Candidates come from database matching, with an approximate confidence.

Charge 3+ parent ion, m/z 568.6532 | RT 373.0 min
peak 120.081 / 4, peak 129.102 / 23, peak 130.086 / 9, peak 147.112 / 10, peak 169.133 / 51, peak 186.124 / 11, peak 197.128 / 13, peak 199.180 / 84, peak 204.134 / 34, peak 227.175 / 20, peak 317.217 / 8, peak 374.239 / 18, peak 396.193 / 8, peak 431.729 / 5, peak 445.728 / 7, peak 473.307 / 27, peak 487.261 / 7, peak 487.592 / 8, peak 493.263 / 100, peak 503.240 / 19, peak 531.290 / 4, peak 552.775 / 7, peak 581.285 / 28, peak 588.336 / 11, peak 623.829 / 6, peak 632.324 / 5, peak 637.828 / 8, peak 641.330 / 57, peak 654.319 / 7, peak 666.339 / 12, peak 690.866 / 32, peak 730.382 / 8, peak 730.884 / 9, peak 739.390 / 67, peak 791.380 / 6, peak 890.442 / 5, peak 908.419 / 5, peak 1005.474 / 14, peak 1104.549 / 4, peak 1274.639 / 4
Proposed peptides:
* LLPVGERDHVDVGIGK, 0.99
Modifications: none; Calculated monoisotopic mass: 1702.9366 Da; Precursor mass error: +0.7 ppm; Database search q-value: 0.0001; Precursor neutral mass: 1702.938 Da
Ions assigned:
  147.112 y1
  204.134 y2
  317.217 y3
  374.239 y4
  473.307 y5
  588.336 y6
  641.330 y12^2
  690.866 y13^2
  739.390 y14^2
  493.263 y14^3
  227.175 b2
  129.102 y1-18
  130.086 y1-17
  186.124 y2-18
  632.324 y12-18^2
  730.382 y14-18^2
  730.884 y14-17^2
  199.180 a2
  169.133 internal PV-28
  197.128 internal PV
  654.319 internal PVGERD

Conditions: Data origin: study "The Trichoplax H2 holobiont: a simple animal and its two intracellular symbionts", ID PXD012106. Origin (species): Trichoplax sp. H2. Sample conditions: material: whole animals. The proteins underwent trypsin digestion. Instrument = Q Exactive; fragmentation = HCD.